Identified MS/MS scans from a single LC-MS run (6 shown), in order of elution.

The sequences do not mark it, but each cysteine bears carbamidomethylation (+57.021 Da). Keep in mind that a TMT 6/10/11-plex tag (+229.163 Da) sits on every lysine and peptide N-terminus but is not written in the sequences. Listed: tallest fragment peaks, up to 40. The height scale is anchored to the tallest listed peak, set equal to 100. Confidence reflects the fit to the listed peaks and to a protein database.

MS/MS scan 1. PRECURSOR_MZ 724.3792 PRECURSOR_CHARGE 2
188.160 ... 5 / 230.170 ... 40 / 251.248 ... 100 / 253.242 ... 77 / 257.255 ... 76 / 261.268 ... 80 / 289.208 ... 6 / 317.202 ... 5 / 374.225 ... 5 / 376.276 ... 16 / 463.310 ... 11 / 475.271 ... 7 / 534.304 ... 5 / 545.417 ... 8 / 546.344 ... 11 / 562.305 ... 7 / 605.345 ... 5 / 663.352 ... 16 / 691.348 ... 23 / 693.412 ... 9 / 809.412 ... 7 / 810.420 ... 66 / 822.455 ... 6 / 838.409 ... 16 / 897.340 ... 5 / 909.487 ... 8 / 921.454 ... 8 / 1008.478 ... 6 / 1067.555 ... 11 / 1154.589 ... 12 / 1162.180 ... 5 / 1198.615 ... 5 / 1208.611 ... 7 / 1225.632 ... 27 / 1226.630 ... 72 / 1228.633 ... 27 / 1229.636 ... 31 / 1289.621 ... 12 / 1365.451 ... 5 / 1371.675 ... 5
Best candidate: SGTSEFM[+15.9949]SK
Match probability: 0.90
Runners-up: none close
Formula: C56[13C]8H104N12[15N]2O21S
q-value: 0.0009
Annotation: 376.276 [y1], 463.310 [y2], 317.202 [b1], 374.225 [b2], 475.271 [b3], 562.305 [b4], 691.348 [b5], 838.409 [b6], 546.344 [y3-CH4SO], 693.412 [y4-CH4SO], 822.455 [y5-CH4SO], 909.487 [y6-CH4SO], 1067.555 [y8-CH4SO], 921.454 [b7-CH4SO], 289.208 [a1], 663.352 [a5], 810.420 [a6], 230.170 [cleaved tag]

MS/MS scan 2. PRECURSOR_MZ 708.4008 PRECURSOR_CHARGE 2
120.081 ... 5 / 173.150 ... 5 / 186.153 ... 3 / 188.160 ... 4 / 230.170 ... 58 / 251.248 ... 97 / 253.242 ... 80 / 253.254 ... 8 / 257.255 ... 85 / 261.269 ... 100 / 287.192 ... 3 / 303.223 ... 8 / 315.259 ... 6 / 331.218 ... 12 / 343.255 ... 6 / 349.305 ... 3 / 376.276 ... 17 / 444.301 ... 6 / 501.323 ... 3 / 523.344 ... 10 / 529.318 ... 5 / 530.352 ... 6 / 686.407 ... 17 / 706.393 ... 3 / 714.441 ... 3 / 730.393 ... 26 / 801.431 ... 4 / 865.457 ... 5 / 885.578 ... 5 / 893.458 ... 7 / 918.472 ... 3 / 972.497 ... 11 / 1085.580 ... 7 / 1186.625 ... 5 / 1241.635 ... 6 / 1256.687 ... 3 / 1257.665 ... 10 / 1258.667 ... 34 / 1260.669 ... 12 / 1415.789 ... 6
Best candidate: TLGNDYFK
Match probability: 0.99
Runners-up: none close
Formula: C60[13C]8H104N12[15N]2O18
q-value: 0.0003
Annotation: 376.276 [y1], 523.344 [y2], 686.407 [y3], 801.431 [y4], 972.497 [y6], 1085.580 [y7], 331.218 [b1], 444.301 [b2], 501.323 [b3], 730.393 [b5], 893.458 [b6], 303.223 [a1], 865.457 [a6], 1415.789 [parent], 120.081 [imm F], 230.170 [cleaved tag]

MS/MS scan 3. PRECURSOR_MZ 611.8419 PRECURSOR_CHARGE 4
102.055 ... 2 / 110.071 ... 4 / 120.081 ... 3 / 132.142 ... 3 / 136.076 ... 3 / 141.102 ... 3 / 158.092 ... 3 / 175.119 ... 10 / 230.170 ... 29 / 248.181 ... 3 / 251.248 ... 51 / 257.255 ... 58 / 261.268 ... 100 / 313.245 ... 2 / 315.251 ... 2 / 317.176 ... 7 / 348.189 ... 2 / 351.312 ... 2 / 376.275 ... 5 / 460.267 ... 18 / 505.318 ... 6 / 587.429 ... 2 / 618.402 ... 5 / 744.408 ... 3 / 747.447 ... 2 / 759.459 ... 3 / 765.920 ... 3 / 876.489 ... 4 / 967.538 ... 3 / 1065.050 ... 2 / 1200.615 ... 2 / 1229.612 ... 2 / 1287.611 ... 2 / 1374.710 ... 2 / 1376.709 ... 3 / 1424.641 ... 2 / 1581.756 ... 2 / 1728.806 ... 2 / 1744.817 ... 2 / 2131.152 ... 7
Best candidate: KIYFDEEKEDWVR
Match probability: 0.90
Runners-up: none close
Formula: C105[13C]12H177N22[15N]3O31
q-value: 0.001
Annotation: 175.119 [y1], 460.267 [y3], 1581.756 [y10], 1744.817 [y11], 587.429 [b1], 158.092 [y1-NH3], 102.055 [imm E], 120.081 [imm F], 136.076 [imm Y], 230.170 [cleaved tag]

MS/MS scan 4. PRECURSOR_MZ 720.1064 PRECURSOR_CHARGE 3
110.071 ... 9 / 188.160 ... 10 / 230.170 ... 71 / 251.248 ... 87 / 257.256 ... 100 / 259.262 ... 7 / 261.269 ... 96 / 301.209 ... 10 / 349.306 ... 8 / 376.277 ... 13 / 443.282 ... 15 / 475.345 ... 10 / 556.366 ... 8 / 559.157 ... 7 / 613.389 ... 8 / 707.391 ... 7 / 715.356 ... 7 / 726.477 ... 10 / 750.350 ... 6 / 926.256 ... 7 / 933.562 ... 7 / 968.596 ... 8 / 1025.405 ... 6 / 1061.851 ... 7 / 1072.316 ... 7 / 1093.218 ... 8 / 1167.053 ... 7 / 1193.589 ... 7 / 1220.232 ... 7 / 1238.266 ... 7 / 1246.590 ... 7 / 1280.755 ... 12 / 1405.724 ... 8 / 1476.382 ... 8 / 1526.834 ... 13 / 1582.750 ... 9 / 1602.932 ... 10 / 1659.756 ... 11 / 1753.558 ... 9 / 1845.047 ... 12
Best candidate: AAALGILEKNEDVK
Match probability: 0.90
Runners-up: none close
Formula: C88[13C]12H171N20[15N]3O28
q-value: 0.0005
Annotation: 376.277 [y1], 475.345 [y2], 301.209 [b1], 443.282 [b3], 556.366 [b4], 613.389 [b5], 726.477 [b6], 968.596 [b8], 230.170 [cleaved tag]

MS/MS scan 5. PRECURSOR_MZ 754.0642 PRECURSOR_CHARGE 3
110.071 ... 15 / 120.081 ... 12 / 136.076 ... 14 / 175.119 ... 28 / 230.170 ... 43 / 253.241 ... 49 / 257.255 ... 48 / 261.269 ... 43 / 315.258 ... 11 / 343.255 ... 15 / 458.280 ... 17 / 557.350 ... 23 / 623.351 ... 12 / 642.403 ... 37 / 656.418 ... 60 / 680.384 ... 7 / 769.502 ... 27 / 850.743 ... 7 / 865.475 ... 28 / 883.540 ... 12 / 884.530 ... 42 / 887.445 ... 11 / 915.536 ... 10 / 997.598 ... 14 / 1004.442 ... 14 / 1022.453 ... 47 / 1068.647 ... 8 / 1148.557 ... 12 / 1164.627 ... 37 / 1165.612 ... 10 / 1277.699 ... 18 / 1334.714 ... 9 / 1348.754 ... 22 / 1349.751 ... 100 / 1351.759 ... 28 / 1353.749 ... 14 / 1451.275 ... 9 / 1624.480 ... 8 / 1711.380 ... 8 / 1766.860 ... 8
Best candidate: LDVVINNAGIGGETTSWER
Match probability: 0.99
Runners-up: none close
Formula: C95[13C]4H159N26[15N]O33
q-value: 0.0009
Annotation: 175.119 [y1], 1022.453 [y9], 343.255 [b1], 458.280 [b2], 557.350 [b3], 656.418 [b4], 769.502 [b5], 883.540 [b6], 1004.442 [y9-H2O], 315.258 [a1], 230.170 [cleaved tag]

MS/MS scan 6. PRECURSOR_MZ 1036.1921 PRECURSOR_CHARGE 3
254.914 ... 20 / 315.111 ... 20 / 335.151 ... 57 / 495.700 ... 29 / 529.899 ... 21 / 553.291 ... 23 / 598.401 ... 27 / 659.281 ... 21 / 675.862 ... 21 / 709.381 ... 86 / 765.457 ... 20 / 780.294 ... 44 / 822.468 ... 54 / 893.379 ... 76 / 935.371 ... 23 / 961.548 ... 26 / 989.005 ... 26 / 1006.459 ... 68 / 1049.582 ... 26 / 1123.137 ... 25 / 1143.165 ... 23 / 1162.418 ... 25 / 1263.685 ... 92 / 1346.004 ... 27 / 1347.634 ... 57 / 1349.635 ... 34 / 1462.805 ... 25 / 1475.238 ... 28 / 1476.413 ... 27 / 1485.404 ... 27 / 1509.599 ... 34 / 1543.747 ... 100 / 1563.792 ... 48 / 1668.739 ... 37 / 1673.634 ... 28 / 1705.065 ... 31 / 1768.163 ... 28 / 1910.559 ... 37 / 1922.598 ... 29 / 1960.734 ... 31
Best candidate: AHDGVILNVDWNPVNNLILSGGEDCR
Match probability: 0.90
Runners-up: none close
Formula: C131[13C]4H213N38[15N]O43S
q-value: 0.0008
Annotation: 335.151 [y2], 780.294 [y7], 893.379 [y8], 1006.459 [y9], 1347.634 [y12], 1543.747 [y14], 553.291 [b3], 709.381 [b5], 822.468 [b6], 1049.582 [b8], 1263.685 [b10], 1563.792 [b12]

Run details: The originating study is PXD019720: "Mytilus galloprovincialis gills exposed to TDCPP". The biological material was derived from Mytilus galloprovincialis. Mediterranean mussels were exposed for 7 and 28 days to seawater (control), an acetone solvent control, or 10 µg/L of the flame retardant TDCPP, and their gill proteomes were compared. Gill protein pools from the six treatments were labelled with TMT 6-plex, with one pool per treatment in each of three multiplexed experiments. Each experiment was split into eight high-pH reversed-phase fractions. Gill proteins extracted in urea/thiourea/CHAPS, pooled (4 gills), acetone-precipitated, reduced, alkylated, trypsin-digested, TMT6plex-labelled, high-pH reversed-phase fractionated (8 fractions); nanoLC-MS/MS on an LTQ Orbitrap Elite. Sample conditions: run type: fraction series; material: gills; mixed conditions: control, solvent control (acetone) and TDCPP 10 µg/L at 7 and 28 days; extract: high pH reversed-phase peptide fraction; fraction: fraction 5. Digestion was done with trypsin. Spectrometer: LTQ Orbitrap Elite.